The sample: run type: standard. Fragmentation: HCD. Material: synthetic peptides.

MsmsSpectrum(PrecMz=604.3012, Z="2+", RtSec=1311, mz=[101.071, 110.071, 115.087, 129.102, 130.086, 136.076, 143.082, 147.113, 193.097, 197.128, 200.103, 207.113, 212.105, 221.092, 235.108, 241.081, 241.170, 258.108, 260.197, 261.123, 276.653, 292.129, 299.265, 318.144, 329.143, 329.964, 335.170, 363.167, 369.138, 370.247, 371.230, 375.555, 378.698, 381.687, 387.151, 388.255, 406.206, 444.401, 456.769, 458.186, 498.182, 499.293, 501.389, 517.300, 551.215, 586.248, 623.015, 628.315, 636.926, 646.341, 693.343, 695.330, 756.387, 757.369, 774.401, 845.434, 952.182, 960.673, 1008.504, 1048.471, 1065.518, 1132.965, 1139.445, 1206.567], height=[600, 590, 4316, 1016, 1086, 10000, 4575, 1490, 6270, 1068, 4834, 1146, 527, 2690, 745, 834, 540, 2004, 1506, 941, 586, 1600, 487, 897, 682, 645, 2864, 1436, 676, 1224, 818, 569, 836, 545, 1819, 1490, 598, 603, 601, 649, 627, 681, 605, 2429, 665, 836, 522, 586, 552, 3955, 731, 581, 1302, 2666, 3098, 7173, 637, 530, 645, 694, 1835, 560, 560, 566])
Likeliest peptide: AAGYAQEEQLK
Probability correct: 0.99
Modified residues: none | Formula: C52H82N14O19 | Share of listed intensity explained: 81% | Measured neutral mass: 1206.588 Da | Order not shown by the fragments: none
Peaks accounted for: 101.071: Q immonium; 115.087: a2+; 129.102: y1-H2O+; 130.086: y1-NH3+; 136.076: Y immonium; 143.082: b2+; 147.113: y1+; 193.097: int GY-CO; 200.103: b3+; 207.113: int YA-CO; 221.092: int GY; 235.108: int YA; 258.108: int QE; 260.197: y2+; 292.129: int AGY; 329.143: int AQE; 335.170: a4+; 363.167: b4+; 369.138: int QEE-H2O; 370.247: y3-H2O+; 371.230: y3-NH3+; 378.698: y6-H2O++; 387.151: int QEE; 388.255: y3+; 458.186: int AQEE; 499.293: y4-H2O+; 517.300: y4+; 646.341: y5+; 756.387: y6-H2O+; 757.369: y6-NH3+; 774.401: y6+; 845.434: y7+; 1008.504: y8+; 1065.518: y9+